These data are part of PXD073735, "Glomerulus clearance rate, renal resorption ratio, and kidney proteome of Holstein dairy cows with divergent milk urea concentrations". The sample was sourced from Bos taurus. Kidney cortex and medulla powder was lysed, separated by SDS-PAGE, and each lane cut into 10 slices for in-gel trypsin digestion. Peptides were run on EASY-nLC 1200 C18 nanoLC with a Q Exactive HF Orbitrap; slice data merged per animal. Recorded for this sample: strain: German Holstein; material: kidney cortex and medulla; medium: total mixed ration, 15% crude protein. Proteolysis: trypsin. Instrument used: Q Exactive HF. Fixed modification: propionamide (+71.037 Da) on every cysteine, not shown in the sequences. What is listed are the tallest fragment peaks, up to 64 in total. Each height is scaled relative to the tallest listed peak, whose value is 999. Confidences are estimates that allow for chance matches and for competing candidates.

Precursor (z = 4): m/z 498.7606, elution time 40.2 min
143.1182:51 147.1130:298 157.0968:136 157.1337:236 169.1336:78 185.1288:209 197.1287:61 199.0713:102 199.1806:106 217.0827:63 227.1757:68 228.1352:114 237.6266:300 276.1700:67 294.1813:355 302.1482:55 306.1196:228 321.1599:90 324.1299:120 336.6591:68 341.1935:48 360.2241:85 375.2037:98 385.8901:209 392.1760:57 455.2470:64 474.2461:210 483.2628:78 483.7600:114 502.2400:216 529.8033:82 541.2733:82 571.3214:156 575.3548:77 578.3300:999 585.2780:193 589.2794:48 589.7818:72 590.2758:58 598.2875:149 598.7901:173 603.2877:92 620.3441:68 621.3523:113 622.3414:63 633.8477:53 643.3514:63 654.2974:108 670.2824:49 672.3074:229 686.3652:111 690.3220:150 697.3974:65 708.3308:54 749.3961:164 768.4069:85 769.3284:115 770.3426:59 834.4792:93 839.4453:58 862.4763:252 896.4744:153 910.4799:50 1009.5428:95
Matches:
  EGHPVTSEPSRPE(me)PAIFK (80%)
Peak annotations: 147.1130 y1+, 276.1700 y2-H2O+, 294.1813 y2+, 302.1482 b6-H2O++, 306.1196 b3-H2O+, 324.1299 b3+, 341.1935 int. PSR, 385.8901 y10+++, 502.2400 b5-H2O+, 529.8033 y9++, 575.3548 y5+, 578.3300 y10++, 589.2794 b11++, 603.2877 b6-H2O+, 633.8477 y11-H2O++, 686.3652 y12++, 690.3220 b7-H2O+, 708.3308 b7+